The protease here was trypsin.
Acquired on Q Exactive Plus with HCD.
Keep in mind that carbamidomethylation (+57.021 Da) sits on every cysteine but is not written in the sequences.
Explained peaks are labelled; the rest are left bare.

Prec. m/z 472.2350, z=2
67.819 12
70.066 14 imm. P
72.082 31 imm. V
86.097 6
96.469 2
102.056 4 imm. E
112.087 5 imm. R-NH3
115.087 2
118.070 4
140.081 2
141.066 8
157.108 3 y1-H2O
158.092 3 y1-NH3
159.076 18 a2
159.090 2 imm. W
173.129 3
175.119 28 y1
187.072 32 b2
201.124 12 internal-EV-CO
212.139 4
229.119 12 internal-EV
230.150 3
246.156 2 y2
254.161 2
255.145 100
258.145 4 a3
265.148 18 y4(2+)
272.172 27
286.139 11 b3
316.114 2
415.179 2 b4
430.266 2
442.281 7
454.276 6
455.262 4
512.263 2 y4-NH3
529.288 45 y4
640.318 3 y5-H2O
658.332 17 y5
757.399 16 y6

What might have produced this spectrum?
GEVEPWAR
ID confidence: confident

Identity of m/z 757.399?
Peak at m/z 757.399, assigned y6: the last 6 residues (VEPWAR), charge 1+.

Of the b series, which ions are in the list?
b2, b3 and b4.

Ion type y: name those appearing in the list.
y1, y2, y4, y5 and y6.

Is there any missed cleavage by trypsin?
There are none.